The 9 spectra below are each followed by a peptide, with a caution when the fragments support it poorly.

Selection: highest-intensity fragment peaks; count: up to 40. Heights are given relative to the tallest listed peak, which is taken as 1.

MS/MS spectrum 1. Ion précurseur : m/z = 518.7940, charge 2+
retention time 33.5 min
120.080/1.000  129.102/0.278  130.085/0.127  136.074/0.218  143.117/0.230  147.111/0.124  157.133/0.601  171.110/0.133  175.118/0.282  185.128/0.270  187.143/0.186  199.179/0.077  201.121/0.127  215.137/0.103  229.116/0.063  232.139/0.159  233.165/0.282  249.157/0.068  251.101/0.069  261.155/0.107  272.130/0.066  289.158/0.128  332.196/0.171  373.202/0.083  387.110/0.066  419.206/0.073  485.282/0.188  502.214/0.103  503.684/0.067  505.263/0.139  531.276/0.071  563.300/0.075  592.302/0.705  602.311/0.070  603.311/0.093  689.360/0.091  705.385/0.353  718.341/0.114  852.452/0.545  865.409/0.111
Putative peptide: AIFLSSATAR (high)
Mods: none | From protein: NAD-dependent epimerase/dehydratase domain-containing protein (C27D8.4, Q93291)
Matched peaks:
120.080/1.000 [imm. F]  129.102/0.278 [unassigned]  130.085/0.127 [unassigned]  136.074/0.218 [unassigned]  143.117/0.230 [unassigned]  147.111/0.124 [unassigned]  157.133/0.601 [a(2)]  171.110/0.133 [unassigned]  175.118/0.282 [y(1)]  185.128/0.270 [b(2)]  187.143/0.186 [unassigned]  199.179/0.077 [unassigned]  201.121/0.127 [int LS]  215.137/0.103 [unassigned]  229.116/0.063 [unassigned]  232.139/0.159 [unassigned]  233.165/0.282 [unassigned]  249.157/0.068 [unassigned]  251.101/0.069 [unassigned]  261.155/0.107 [unassigned]  272.130/0.066 [unassigned]  289.158/0.128 [unassigned]  332.196/0.171 [b(3)]  373.202/0.083 [unassigned]  387.110/0.066 [unassigned]  419.206/0.073 [unassigned]  485.282/0.188 [unassigned]  502.214/0.103 [unassigned]  503.684/0.067 [unassigned]  505.263/0.139 [unassigned]  531.276/0.071 [unassigned]  563.300/0.075 [unassigned]  592.302/0.705 [y(6)]  602.311/0.070 [unassigned]  603.311/0.093 [unassigned]  689.360/0.091 [unassigned]  705.385/0.353 [y(7)]  718.341/0.114 [unassigned]  852.452/0.545 [y(8)]  865.409/0.111 [unassigned]

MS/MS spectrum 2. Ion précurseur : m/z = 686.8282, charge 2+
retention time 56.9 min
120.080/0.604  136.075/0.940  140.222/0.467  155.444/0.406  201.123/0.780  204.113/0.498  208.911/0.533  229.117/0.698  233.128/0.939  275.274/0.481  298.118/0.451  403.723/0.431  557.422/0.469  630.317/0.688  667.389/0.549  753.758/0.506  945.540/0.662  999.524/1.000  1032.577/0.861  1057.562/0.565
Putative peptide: none found

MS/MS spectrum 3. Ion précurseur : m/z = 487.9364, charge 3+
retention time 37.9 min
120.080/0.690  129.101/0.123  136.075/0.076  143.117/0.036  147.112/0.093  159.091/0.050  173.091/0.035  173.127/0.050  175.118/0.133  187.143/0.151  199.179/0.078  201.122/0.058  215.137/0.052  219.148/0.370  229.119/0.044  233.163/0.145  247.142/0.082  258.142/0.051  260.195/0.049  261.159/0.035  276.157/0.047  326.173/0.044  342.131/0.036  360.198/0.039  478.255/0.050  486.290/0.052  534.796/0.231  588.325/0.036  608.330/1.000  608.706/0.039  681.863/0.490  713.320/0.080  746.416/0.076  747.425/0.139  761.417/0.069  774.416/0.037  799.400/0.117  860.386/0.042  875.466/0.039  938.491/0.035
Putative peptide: VFFLRPNVENAR (high)
Mods: none | From protein: Vacuolar protein sorting-associated protein 33B (vps-33.2, Q18891)
Matched peaks:
120.080/0.690 [imm. F]  129.101/0.123 [unassigned]  136.075/0.076 [unassigned]  143.117/0.036 [unassigned]  147.112/0.093 [unassigned]  159.091/0.050 [unassigned]  173.091/0.035 [unassigned]  173.127/0.050 [unassigned]  175.118/0.133 [y(1)]  187.143/0.151 [unassigned]  199.179/0.078 [unassigned]  201.122/0.058 [int VE-CO]  215.137/0.052 [unassigned]  219.148/0.370 [a(2)]  229.119/0.044 [int VE]  233.163/0.145 [int FL-CO]  247.142/0.082 [b(2)]  258.142/0.051 [unassigned]  260.195/0.049 [unassigned]  261.159/0.035 [int FL]  276.157/0.047 [unassigned]  326.173/0.044 [unassigned]  342.131/0.036 [unassigned]  360.198/0.039 [y(3)]  478.255/0.050 [y(8)(2+)]  486.290/0.052 [unassigned]  534.796/0.231 [y(9)(2+)]  588.325/0.036 [unassigned]  608.330/1.000 [y(10)(2+)]  608.706/0.039 [unassigned]  681.863/0.490 [y(11)(2+)]  713.320/0.080 [unassigned]  746.416/0.076 [unassigned]  747.425/0.139 [unassigned]  761.417/0.069 [unassigned]  774.416/0.037 [unassigned]  799.400/0.117 [y(7)]  860.386/0.042 [unassigned]  875.466/0.039 [unassigned]  938.491/0.035 [unassigned]

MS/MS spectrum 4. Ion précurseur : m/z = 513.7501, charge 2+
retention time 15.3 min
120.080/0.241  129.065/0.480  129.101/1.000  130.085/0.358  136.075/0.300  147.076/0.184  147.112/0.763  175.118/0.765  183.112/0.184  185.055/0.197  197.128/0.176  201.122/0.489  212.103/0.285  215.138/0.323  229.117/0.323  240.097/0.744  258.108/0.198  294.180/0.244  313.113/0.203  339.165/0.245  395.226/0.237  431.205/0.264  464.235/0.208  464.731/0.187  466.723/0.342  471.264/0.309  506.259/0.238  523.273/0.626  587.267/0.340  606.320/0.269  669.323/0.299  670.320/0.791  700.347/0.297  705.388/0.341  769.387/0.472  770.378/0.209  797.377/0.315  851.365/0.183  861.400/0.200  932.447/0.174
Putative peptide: EQVM[Oxidation]QTFK (high)
Mods: oxidation on M4 | From protein: Pre-mRNA-processing factor 19 (prp-19, Q10051)
Matched peaks:
120.080/0.241 [imm. F]  129.065/0.480 [unassigned]  129.101/1.000 [y(1)-H2O]  130.085/0.358 [y(1)-NH3]  136.075/0.300 [unassigned]  147.076/0.184 [unassigned]  147.112/0.763 [y(1)]  175.118/0.765 [unassigned]  183.112/0.184 [unassigned]  185.055/0.197 [unassigned]  197.128/0.176 [unassigned]  201.122/0.489 [unassigned]  212.103/0.285 [unassigned]  215.138/0.323 [unassigned]  229.117/0.323 [unassigned]  240.097/0.744 [b(2)-H2O]  258.108/0.198 [b(2)]  294.180/0.244 [y(2)]  313.113/0.203 [unassigned]  339.165/0.245 [b(3)-H2O]  395.226/0.237 [y(3)]  431.205/0.264 [unassigned]  464.235/0.208 [unassigned]  464.731/0.187 [unassigned]  466.723/0.342 [unassigned]  471.264/0.309 [unassigned]  506.259/0.238 [y(4)-NH3]  523.273/0.626 [unassigned]  587.267/0.340 [unassigned]  606.320/0.269 [y(5)-CH4SO]  669.323/0.299 [unassigned]  670.320/0.791 [y(5)]  700.347/0.297 [unassigned]  705.388/0.341 [y(6)-CH4SO]  769.387/0.472 [y(6)]  770.378/0.209 [unassigned]  797.377/0.315 [unassigned]  851.365/0.183 [unassigned]  861.400/0.200 [unassigned]  932.447/0.174 [unassigned]

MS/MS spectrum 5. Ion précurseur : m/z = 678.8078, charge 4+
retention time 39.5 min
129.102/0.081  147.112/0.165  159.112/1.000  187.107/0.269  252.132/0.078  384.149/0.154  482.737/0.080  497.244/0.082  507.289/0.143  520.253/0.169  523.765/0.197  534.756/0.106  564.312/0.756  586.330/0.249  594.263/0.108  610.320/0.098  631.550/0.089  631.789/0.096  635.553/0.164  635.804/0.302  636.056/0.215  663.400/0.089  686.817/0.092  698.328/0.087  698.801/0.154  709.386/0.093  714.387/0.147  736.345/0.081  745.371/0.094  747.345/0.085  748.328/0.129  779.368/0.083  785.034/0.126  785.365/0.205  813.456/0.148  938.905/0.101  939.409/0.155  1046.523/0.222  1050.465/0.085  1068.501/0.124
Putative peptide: unknown

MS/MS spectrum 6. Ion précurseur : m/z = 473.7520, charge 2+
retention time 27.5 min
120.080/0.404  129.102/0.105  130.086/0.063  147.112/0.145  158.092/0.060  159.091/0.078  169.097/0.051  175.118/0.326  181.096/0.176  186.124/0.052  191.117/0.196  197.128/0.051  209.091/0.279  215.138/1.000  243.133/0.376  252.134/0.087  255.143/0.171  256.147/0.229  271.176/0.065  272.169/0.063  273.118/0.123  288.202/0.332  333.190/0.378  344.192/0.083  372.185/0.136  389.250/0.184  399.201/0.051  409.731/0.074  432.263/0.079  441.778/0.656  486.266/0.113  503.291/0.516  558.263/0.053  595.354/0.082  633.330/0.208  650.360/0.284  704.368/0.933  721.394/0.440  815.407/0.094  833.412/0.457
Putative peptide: LEASNVWK (high)
Mods: none | From protein: HoloCentric chromosome binding Protein (hcp-2, Q22257)
Matched peaks:
120.080/0.404 [unassigned]  129.102/0.105 [y(1)-H2O]  130.086/0.063 [y(1)-NH3]  147.112/0.145 [y(1)]  158.092/0.060 [unassigned]  159.091/0.078 [imm. W]  169.097/0.051 [unassigned]  175.118/0.326 [unassigned]  181.096/0.176 [unassigned]  186.124/0.052 [unassigned]  191.117/0.196 [unassigned]  197.128/0.051 [unassigned]  209.091/0.279 [unassigned]  215.138/1.000 [a(2)]  243.133/0.376 [b(2)]  252.134/0.087 [unassigned]  255.143/0.171 [unassigned]  256.147/0.229 [unassigned]  271.176/0.065 [unassigned]  272.169/0.063 [unassigned]  273.118/0.123 [int ASN]  288.202/0.332 [unassigned]  333.190/0.378 [y(2)]  344.192/0.083 [unassigned]  372.185/0.136 [int ASNV]  389.250/0.184 [unassigned]  399.201/0.051 [unassigned]  409.731/0.074 [unassigned]  432.263/0.079 [y(3)]  441.778/0.656 [unassigned]  486.266/0.113 [unassigned]  503.291/0.516 [unassigned]  558.263/0.053 [unassigned]  595.354/0.082 [unassigned]  633.330/0.208 [y(5)]  650.360/0.284 [unassigned]  704.368/0.933 [y(6)]  721.394/0.440 [unassigned]  815.407/0.094 [y(7)-H2O]  833.412/0.457 [y(7)]

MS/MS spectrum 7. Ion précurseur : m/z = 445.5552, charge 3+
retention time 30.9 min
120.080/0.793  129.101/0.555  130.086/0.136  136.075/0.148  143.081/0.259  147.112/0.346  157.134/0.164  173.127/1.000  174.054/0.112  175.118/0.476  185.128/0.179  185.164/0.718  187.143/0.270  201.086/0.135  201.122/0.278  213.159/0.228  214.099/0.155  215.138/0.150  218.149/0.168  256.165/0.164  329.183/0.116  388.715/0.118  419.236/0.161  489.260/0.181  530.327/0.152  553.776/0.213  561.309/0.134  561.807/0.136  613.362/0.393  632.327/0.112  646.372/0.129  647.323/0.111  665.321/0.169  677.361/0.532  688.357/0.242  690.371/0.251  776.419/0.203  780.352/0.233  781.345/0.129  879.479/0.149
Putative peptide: not identified

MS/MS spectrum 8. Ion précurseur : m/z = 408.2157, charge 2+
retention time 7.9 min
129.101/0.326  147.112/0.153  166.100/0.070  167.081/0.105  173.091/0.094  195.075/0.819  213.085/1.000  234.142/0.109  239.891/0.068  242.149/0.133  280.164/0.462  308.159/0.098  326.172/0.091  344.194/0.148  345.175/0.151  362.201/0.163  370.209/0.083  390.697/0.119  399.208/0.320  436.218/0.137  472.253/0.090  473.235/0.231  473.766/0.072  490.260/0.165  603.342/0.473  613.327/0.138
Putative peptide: [Gln->pyro-Glu]-QTLQSQK (moderate)
Matched peaks:
129.101/0.326 [y(1)-H2O]  147.112/0.153 [y(1)]  166.100/0.070 [unassigned]  167.081/0.105 [unassigned]  173.091/0.094 [unassigned]  195.075/0.819 [b(2)-H2O]  213.085/1.000 [b(2)]  234.142/0.109 [unassigned]  239.891/0.068 [unassigned]  242.149/0.133 [int LQ]  280.164/0.462 [unassigned]  308.159/0.098 [b(3)-H2O]  326.172/0.091 [b(3)]  344.194/0.148 [y(3)-H2O]  345.175/0.151 [y(3)-NH3]  362.201/0.163 [y(3)]  370.209/0.083 [unassigned]  390.697/0.119 [unassigned]  399.208/0.320 [parent-H2O(2+)]  436.218/0.137 [b(4)-H2O]  472.253/0.090 [y(4)-H2O]  473.235/0.231 [y(4)-NH3]  473.766/0.072 [unassigned]  490.260/0.165 [y(4)]  603.342/0.473 [y(5)]  613.327/0.138 [unassigned]

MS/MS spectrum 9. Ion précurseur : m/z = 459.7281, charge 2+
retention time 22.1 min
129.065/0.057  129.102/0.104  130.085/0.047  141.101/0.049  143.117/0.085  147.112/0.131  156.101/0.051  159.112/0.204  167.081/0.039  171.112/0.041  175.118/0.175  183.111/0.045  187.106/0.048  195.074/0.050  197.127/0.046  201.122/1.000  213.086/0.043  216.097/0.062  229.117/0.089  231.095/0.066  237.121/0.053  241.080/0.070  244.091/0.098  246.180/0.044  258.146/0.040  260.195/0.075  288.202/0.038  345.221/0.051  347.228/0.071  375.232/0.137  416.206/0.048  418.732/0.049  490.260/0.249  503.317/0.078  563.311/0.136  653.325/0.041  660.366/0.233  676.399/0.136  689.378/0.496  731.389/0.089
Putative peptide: EEGLDSIR (high)
Mods: none | From protein: Unconventional prefoldin RPB5 interactor (uri-1, Q966M4)
Matched peaks:
129.065/0.057 [unassigned]  129.102/0.104 [unassigned]  130.085/0.047 [unassigned]  141.101/0.049 [unassigned]  143.117/0.085 [unassigned]  147.112/0.131 [unassigned]  156.101/0.051 [unassigned]  159.112/0.204 [unassigned]  167.081/0.039 [unassigned]  171.112/0.041 [unassigned]  175.118/0.175 [y(1)]  183.111/0.045 [unassigned]  187.106/0.048 [unassigned]  195.074/0.050 [unassigned]  197.127/0.046 [unassigned]  201.122/1.000 [unassigned]  213.086/0.043 [unassigned]  216.097/0.062 [unassigned]  229.117/0.089 [unassigned]  231.095/0.066 [a(2)]  237.121/0.053 [y(4)-NH3(2+)]  241.080/0.070 [b(2)-H2O]  244.091/0.098 [unassigned]  246.180/0.044 [unassigned]  258.146/0.040 [unassigned]  260.195/0.075 [unassigned]  288.202/0.038 [y(2)]  345.221/0.051 [unassigned]  347.228/0.071 [unassigned]  375.232/0.137 [y(3)]  416.206/0.048 [unassigned]  418.732/0.049 [unassigned]  490.260/0.249 [y(4)]  503.317/0.078 [unassigned]  563.311/0.136 [unassigned]  653.325/0.041 [unassigned]  660.366/0.233 [y(6)]  676.399/0.136 [unassigned]  689.378/0.496 [unassigned]  731.389/0.089 [unassigned]

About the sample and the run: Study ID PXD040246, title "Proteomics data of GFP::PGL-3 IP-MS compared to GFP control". The biological material was derived from Caenorhabditis elegans. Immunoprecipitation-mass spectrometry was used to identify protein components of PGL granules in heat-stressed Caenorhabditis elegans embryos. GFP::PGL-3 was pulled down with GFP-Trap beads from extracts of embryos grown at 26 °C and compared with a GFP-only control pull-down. Proteins were subjected to digestion with trypsin. Spectra were acquired by HCD fragmentation; the instrument was Orbitrap Exploris 480.